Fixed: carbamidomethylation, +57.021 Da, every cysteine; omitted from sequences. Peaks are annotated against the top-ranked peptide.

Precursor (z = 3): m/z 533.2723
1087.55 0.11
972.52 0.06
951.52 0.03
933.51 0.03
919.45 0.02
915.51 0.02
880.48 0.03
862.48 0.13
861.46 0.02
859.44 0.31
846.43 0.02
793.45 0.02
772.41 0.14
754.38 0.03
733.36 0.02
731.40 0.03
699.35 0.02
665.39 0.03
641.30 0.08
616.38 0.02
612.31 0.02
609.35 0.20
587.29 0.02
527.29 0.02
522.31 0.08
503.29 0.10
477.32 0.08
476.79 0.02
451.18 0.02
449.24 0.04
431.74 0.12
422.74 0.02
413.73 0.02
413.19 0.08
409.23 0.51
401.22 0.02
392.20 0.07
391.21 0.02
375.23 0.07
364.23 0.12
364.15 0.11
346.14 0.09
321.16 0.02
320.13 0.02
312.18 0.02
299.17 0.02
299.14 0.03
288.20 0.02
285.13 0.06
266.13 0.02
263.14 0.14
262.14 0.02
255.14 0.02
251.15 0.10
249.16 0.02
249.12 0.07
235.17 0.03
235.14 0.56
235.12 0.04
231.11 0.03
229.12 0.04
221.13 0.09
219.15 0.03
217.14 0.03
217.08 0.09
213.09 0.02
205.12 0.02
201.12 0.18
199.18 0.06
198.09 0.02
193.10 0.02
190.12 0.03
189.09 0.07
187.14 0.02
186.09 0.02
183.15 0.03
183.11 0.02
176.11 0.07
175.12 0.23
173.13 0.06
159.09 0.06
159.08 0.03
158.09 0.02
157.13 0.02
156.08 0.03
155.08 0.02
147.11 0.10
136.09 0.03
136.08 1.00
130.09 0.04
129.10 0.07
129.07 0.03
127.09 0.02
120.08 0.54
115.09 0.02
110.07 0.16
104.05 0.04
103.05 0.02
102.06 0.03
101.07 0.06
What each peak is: 175.12 (y1), 312.18 (y2), 409.23 (y3), 205.12 (y3++), 522.31 (y4), 609.35 (y5), 772.41 (y6), 859.44 (y7), 972.52 (y8), 1087.55 (y9), 263.14 (b2), 158.09 (y1-NH3), 235.14 (a2), 173.13 (internal IS-CO), 183.11 (internal IS-H2O), 189.09 (internal TD-CO), 201.12 (internal IS), 217.08 (internal TD), 221.13 (internal FT-CO), 229.12 (internal DI), 231.11 (internal FT-H2O), 235.12 (internal PH), 249.12 (internal FT), 346.14 (internal FTD-H2O), 364.15 (internal FTD), 110.07 (imm(H)), 120.08 (imm(F)), 136.08 (imm(Y))
First choice: YVFTDISYSIPHR, 99%
Elemental formula: C75H108N18O21; Theoretical neutral mass: 1596.7936 Da; Precursor error: +0.9 ppm; Intensity explained: 65%; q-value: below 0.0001; Precursor neutral mass: 1596.795 Da

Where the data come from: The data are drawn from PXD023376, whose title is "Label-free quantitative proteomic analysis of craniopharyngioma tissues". Sampled organism(s): Homo sapiens. Recorded for this sample: material: tumor tissue; clinical group: papillary craniopharyngioma. The digestion used trypsin. MS2 spectra: HCD, acquired on Q Exactive Plus.